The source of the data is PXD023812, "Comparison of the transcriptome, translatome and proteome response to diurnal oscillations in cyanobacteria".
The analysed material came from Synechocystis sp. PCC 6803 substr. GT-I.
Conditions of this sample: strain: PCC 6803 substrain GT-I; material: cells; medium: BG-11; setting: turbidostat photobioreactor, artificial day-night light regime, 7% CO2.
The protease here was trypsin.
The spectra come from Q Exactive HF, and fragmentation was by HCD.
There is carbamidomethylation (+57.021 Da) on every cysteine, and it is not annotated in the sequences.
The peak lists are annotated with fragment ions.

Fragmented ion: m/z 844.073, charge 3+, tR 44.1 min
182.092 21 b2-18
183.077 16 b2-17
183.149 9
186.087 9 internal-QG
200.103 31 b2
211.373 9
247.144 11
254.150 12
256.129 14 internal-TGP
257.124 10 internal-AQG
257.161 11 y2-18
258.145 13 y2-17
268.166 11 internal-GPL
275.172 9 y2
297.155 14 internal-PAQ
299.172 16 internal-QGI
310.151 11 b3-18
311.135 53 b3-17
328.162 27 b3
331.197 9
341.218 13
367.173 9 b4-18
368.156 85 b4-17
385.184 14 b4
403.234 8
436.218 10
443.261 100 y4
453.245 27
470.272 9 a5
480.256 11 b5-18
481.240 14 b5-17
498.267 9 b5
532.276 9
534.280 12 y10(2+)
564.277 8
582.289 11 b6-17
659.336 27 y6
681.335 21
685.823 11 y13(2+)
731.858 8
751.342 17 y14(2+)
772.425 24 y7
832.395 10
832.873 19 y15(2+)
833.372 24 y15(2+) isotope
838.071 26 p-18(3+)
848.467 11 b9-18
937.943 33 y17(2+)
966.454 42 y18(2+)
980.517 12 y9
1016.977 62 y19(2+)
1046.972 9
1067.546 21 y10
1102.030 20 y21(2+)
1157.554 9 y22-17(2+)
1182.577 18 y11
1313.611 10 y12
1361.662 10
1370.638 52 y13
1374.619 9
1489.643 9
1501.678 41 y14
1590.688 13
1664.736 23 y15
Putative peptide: QAQGITGPLYMGMDSHALSEPAQK [high]
Mods: none; Elemental formula: C108H172N30O36S2; Matched intensity: 83%; Bond coverage: 17 of 23; Residues the ladder does not order: Q1-A2, P8-L9, H16-A17, S19-E20, P21-A22, Q23-K24